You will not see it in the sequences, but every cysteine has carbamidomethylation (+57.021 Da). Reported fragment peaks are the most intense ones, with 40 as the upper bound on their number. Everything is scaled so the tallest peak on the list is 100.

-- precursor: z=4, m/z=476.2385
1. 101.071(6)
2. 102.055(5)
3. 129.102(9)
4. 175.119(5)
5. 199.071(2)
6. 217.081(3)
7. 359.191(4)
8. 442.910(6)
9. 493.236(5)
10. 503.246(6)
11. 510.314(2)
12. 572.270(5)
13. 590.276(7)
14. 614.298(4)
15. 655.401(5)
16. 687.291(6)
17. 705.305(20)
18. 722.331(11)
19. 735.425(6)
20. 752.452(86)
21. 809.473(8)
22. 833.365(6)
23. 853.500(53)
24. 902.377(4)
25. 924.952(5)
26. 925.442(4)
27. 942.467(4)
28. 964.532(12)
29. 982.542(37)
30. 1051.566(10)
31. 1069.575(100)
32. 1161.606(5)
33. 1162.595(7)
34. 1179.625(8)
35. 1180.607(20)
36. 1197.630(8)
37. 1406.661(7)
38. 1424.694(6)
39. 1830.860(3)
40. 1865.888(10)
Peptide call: KTESGSDQSETPGAPVRR - near certain, 99%
Calculated mass: 1900.9239 Da | Error: +0.5 ppm | Explained intensity: 82% | Bonds covered: 10 of 17 | Measured neutral mass: 1900.925 Da | Order not fixed by the main ion series: K1-E3, S4-G5, G13-R17
Labelled peaks:
* 175.119 = y1
* 655.401 = y6
* 752.452 = y7
* 853.500 = y8
* 982.542 = y9
* 1069.575 = y10
* 1197.630 = y11
* 359.191 = b3
* 503.246 = b5
* 590.276 = b6
* 705.305 = b7
* 833.365 = b8
* 510.314 = y4-17
* 735.425 = y7-17
* 964.532 = y9-18
* 1051.566 = y10-18
* 1179.625 = y11-18
* 1180.607 = y11-17
* 572.270 = b6-18
* 687.291 = b7-18
* 902.377 = b9-18
* 199.071 = internal-ES-18
* 217.081 = internal-ES
* 101.071 = immonium Q
* 102.055 = immonium E

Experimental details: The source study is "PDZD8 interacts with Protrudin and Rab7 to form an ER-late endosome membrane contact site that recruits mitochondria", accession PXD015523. The biological source of the sample is Homo sapiens. The study identifies interaction partners of the ER protein PDZD8 and of Protrudin (ZFYVE27) to characterise an ER–late endosome membrane contact site. Endogenous proteins were immunoprecipitated from crosslinked HCT116 cells with anti-PDZD8 or anti-Protrudin antibodies, or without antibody as control, in three biological replicates each, and analysed by label-free mass spectrometry. Sample conditions: strain: HCT116; material: cells; treatment: DSP crosslinking; extract: immunoprecipitation, on-bead tryptic digest. Digestion enzyme: trypsin. Data were collected on Q Exactive Plus. Multiply charged fragments may be listed at their singly charged m/z, since the data were charge-deconvoluted.